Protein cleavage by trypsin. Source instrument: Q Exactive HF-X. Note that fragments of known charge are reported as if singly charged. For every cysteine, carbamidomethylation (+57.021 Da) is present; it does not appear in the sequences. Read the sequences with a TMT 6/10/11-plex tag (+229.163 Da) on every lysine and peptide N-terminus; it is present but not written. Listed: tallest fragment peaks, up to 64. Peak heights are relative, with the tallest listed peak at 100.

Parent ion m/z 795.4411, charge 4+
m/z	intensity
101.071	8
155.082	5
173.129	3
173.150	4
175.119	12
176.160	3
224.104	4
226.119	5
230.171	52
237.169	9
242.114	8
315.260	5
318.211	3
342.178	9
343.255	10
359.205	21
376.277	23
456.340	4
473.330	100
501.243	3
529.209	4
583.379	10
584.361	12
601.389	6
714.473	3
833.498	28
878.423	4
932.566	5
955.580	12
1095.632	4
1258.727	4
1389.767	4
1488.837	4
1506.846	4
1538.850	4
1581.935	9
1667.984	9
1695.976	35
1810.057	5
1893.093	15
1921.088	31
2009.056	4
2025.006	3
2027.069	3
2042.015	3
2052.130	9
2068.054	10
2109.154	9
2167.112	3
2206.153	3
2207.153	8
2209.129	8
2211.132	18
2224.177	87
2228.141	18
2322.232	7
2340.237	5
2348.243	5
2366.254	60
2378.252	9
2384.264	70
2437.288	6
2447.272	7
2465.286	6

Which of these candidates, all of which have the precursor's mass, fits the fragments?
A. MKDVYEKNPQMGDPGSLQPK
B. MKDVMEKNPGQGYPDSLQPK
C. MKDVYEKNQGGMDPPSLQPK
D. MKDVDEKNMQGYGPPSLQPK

A.

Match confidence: 0.99
Fragment ions: {"immonium Q": 101.071, "internal PG": 155.082, "internal PGS-H2O": 224.104, "internal PQ": 226.119, "tag ion": 230.171, "y2(2+)": 237.169, "internal PGS": 242.114, "y1": 376.277, "y2": 473.330, "internal PQMGD": 529.209, "y3-H2O": 583.379, "y3-NH3": 584.361, "y3": 601.389, "y4": 714.473, "b3": 833.498, "b4": 932.566, "y7": 955.580, "b5": 1095.632, "b7": 1581.935, "a8": 1667.984, "b8": 1695.976, "a10": 1893.093, "b10": 1921.088, "b11": 2052.130, "b12": 2109.154, "b13-H2O": 2206.153, "b13-NH3": 2207.153, "b13": 2224.177, "b15": 2378.252, "a16": 2437.288, "b16-H2O": 2447.272, "b16": 2465.286}